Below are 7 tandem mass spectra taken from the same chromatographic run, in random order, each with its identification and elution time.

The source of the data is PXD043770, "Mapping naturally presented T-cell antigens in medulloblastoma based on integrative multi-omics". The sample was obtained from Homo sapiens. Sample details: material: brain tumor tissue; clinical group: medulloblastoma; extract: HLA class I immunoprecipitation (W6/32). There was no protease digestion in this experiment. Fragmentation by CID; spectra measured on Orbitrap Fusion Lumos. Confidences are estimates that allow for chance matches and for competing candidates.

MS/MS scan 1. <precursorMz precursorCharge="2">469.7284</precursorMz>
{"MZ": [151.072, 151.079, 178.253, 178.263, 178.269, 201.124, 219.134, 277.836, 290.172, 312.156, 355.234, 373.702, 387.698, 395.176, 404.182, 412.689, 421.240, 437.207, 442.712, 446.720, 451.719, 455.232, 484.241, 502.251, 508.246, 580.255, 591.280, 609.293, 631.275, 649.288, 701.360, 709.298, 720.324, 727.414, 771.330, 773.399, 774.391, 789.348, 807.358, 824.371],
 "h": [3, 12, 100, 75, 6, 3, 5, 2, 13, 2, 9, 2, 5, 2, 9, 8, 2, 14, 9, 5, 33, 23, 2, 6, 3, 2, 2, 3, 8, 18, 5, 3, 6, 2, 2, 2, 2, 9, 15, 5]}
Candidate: ETVTAM[+15.9949]ASL
How sure: confident
Interpreted peaks: b6 = 649.288, b8 = 807.358, y4 = 437.207, y3 = 290.172, b8-H2O = 789.348, b6-H2O = 631.275, b5 = 502.251, b7 = 720.324, y2 = 219.134, y2-H2O = 201.124, y6 = 609.293, y5 = 508.246, b5-H2O = 484.241, b3-H2O = 312.156, y6-H2O = 591.280
RT (min): 43.4

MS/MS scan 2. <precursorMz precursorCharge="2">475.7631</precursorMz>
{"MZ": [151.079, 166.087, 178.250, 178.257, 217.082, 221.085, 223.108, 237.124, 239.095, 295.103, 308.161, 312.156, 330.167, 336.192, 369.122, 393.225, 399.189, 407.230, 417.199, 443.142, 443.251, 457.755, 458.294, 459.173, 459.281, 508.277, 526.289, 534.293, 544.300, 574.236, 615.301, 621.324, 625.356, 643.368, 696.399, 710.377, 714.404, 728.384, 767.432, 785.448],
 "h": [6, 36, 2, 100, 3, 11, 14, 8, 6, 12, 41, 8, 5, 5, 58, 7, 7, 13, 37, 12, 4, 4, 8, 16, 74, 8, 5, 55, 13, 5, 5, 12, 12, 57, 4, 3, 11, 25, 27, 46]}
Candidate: ETVLTVAAF
How sure: confident
Interpreted peaks: b6 = 643.368, b8 = 785.448, y3 = 308.161, y1 = 166.087, b8-H2O = 767.432, y4 = 407.230, b5 = 544.300, b6-H2O = 625.356, b7 = 714.404, b3-H2O = 312.156, y5 = 508.277, y2 = 237.124, b3 = 330.167, b5-H2O = 526.289, b7-H2O = 696.399, b4 = 443.251
Further peaks fit a co-eluting peptide: DTISPTLGF (2+, m/z 475.75): b2 = 217.082, y2 = 223.108, y3 = 336.192, b4 = 417.199, y5 = 534.293, b6 = 615.301, y6 = 621.324, b7 = 728.384
RT (min): 74.8

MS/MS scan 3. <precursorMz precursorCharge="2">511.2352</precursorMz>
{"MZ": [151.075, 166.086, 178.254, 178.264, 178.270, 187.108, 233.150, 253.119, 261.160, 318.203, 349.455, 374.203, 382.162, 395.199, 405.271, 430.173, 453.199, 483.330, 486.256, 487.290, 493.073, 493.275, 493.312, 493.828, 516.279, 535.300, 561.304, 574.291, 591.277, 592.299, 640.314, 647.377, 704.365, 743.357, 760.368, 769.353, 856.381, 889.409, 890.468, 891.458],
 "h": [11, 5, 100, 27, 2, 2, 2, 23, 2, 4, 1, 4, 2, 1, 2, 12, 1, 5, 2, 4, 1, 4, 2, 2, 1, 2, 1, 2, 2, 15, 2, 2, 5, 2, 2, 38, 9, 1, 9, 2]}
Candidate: NEWPLESF
How sure: probable
Interpreted peaks: b6 = 769.353, y2 = 253.119, y5 = 592.299, b3 = 430.173, b7 = 856.381, y1 = 166.086, y5-H2O = 574.291, y6-H2O = 760.368, y3 = 382.162, b5 = 640.314, y7-H2O = 889.409
RT (min): 79.6

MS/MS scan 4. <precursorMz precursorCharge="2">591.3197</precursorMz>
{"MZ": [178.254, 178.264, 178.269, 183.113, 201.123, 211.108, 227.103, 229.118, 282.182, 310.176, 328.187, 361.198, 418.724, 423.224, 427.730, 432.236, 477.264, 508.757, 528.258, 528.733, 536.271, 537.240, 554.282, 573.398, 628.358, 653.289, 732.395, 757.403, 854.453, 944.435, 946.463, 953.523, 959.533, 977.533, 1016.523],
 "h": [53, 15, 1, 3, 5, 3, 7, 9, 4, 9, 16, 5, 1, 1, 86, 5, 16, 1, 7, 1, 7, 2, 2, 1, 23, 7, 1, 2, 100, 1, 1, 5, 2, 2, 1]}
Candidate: EVVPEPVARW
How sure: confident
Interpreted peaks: y7 = 854.453, y7^2+ = 427.730, y5 = 628.358, b3 = 328.187, y8^2+ = 477.264, b2 = 229.118, b3-H2O = 310.176, internal PE = 227.103, b5-H2O = 536.271, a2 = 201.123, y8 = 953.523, y2 = 361.198, y3 = 432.236, b2-H2O = 211.108, b9-H2O = 959.533, b9 = 977.533, b5 = 554.282, y6 = 757.403, b7-H2O = 732.395, internal VPEP = 423.224, y7-H2O^2+ = 418.724
RT (min): 58.6

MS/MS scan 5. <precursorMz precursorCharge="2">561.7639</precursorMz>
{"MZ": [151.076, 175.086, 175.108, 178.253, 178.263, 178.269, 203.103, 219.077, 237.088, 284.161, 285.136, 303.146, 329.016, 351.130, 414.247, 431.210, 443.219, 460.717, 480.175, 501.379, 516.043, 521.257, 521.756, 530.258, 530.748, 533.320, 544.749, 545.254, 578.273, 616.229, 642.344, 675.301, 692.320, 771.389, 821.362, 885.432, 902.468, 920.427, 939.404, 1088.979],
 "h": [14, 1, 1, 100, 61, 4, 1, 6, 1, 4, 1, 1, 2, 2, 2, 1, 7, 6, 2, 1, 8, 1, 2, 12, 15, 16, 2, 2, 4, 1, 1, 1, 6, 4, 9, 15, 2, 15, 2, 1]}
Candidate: TTVENFQHF
How sure: confident
Interpreted peaks: y7 = 920.427, y6 = 821.362, b6 = 692.320, y7^2+ = 460.717, y4 = 578.273, b3-H2O = 284.161, b5 = 545.254, y2 = 303.146, b2 = 203.103, a2 = 175.108, b4 = 431.210, y2-H2O = 285.136, b6-NH3 = 675.301
RT (min): 47.2

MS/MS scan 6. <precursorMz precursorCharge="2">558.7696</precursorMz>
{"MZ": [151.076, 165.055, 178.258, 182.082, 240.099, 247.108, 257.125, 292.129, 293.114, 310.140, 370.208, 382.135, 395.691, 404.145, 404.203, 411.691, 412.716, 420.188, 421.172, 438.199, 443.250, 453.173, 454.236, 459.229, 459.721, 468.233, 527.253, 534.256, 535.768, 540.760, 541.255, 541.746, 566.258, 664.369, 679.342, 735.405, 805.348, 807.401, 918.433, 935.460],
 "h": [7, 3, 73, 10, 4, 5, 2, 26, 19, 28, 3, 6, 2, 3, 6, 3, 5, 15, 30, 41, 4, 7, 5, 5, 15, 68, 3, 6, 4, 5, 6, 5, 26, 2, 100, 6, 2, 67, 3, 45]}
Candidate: DEHALIQQY
How sure: confident
Interpreted peaks: b6 = 679.342, b8^2+ = 468.233, b7 = 807.401, b8 = 935.460, y3 = 438.199, y3-NH3 = 421.172, y2 = 310.140, b5 = 566.258, y2-H2O = 292.129, y2-NH3 = 293.114, y3-H2O = 420.188, b8-NH3^2+ = 459.721, y1 = 182.082, b4 = 453.173, b7^2+ = 404.203, b3 = 382.135, y4-NH3 = 534.256, y6 = 735.405, b8-H2O^2+ = 459.229, b8-NH3 = 918.433, internal IQQ = 370.208, y5 = 664.369, b7-NH3^2+ = 395.691, internal QQ = 257.125
RT (min): 46.5

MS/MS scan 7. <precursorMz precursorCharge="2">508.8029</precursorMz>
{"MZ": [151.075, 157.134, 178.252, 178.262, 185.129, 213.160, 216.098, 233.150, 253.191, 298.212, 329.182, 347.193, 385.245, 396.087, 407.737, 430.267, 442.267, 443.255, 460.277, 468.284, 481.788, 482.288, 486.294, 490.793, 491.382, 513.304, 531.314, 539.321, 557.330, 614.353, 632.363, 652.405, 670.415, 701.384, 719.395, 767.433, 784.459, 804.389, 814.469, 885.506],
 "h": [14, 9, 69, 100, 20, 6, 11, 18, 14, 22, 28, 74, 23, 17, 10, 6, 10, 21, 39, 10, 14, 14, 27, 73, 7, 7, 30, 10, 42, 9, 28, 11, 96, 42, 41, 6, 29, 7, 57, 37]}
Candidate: LAISTALNTL
How sure: confident
Interpreted peaks: b7 = 670.415, y3 = 347.193, y8-H2O = 814.469, b6 = 557.330, y7-H2O = 701.384, y7 = 719.395, y4 = 460.277, b9 = 885.506, y5 = 531.314, b8 = 784.459, y3-H2O = 329.182, y6 = 632.363, b5 = 486.294, b4 = 385.245, b3 = 298.212, y4-NH3 = 443.255, b2 = 185.129, y2 = 233.150, internal NT = 216.098, b7-H2O = 652.405, y4-H2O = 442.267, b6-H2O = 539.321, b5-H2O = 468.284, y6-H2O = 614.353, a2 = 157.134, y5-H2O = 513.304, b8-NH3 = 767.433
RT (min): 75.9